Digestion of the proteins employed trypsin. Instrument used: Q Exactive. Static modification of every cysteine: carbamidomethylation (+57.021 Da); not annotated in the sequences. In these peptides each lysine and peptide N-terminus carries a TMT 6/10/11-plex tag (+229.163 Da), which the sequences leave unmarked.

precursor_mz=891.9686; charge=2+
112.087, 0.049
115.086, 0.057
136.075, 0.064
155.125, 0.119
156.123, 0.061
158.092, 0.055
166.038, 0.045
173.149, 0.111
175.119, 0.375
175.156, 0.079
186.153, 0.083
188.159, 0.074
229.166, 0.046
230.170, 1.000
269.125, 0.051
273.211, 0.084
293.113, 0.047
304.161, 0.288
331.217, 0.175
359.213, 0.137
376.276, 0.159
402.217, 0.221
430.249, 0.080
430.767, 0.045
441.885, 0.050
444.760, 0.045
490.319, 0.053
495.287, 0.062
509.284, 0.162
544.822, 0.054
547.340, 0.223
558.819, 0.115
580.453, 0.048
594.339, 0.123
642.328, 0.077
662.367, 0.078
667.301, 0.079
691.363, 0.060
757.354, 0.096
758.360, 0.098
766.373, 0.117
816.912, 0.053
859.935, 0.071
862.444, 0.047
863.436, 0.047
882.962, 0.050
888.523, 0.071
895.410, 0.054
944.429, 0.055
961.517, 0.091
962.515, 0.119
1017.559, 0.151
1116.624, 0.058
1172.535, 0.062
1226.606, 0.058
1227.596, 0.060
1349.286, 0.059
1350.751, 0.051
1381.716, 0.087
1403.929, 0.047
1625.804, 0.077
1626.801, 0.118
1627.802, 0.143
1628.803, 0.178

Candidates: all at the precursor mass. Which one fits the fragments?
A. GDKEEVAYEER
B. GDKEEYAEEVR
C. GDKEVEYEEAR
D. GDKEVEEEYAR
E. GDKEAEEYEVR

(A)

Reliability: 99%
Ions assigned: whole tag at 230.170 | y1 at 175.119 | y2 at 304.161 | b2 at 402.217 | b5(2+) at 509.284 | b5 at 1017.559 | b7(2+) at 594.339 | y6 at 766.373 | b6(2+) at 558.819 | y9 at 1381.716 | y5 at 667.301 | b4 at 888.523 | Imm-Y at 136.075 | y9(2+) at 691.363 | b6 at 1116.624 | y1-NH3 at 158.092 | y7 at 895.410 | b8 at 1350.751 | parent-H2O(2+) at 882.962 | Imm-R-NH3 at 112.087